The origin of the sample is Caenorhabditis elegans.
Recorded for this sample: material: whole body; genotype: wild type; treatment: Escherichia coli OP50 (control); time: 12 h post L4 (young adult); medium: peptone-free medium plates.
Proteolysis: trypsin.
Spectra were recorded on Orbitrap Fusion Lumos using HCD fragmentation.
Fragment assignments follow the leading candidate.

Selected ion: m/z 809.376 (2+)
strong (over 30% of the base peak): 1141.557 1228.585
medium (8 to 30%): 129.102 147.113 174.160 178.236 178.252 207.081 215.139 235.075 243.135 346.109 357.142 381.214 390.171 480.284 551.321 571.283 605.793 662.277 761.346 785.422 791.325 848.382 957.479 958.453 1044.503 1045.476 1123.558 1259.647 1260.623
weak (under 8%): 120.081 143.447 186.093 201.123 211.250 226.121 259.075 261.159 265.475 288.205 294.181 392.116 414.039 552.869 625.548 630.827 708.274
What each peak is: 120.081 [imm F], 129.102 [y1-H2O], 147.113 [y1], 207.081 [int(M[Oxidation]S-CO)], 215.139 [a2], 235.075 [int(M[Oxidation]S)], 243.135 [b2], 294.181 [y2], 357.142 [int(PSGD)], 381.214 [y3], 390.171 [b3], 480.284 [y4], 551.321 [y5], 571.283 [y11++], 605.793 [y12-H2O++], 785.422 [y7], 957.479 [y9], 1044.503 [y10], 1141.557 [y11], 1228.585 [y12]
Likeliest peptide: LEM[Oxidation]SPSGDSFAVSFK, firm, 99%
Formula: C71H108N16O25S
Calculated mass: 1616.7392 Da
Explained intensity: 64%
Backbone bonds with an ion: 11 of 14
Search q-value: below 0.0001
Taxon: Caenorhabditis elegans
Order not fixed by the main ion series: L1-E2, G7-D8, S9-F10